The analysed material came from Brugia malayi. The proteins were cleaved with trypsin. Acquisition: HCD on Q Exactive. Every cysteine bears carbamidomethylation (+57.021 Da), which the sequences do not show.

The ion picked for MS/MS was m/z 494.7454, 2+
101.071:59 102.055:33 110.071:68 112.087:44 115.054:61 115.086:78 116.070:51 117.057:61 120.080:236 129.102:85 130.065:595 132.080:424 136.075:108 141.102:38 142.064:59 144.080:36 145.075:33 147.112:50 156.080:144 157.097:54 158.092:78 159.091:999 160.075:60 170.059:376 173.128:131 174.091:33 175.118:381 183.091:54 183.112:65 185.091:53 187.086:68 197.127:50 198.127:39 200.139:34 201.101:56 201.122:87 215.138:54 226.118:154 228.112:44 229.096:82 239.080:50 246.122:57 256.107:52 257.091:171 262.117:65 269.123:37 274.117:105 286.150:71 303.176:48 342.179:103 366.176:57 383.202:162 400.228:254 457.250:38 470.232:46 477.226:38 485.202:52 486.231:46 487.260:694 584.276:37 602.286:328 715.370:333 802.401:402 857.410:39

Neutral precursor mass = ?
That works out to 987.476 Da: (m/z − 1.00728) × 2.

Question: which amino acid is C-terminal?
Arginine, written R.

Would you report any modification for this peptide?
Negative.

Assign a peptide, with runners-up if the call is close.
  WSLDSPQR (prob. 99%)

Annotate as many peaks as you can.
175.12 [y1], 303.18 [y2], 400.23 [y3], 487.26 [y4], 602.29 [y5], 715.37 [y6], 802.40 [y7], 274.12 [b2], 158.09 [y1-17], 286.15 [y2-17], 383.20 [y3-17], 470.23 [y4-17], 584.28 [y5-18], 256.11 [b2-18], 246.12 [a2], 486.23 [p-17(2+)], 157.10 [internal-SP-28], 173.13 [internal-SL-28], 183.11 [internal-SL-18], 185.09 [internal-SP], 201.12 [internal-SL], 226.12 [internal-PQ], 101.07 [Imm-Q], 112.09 [Imm-R-17], 159.09 [Imm-W]

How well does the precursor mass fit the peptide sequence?
Theoretical m/z = 494.7460, thus error = -1.2 ppm.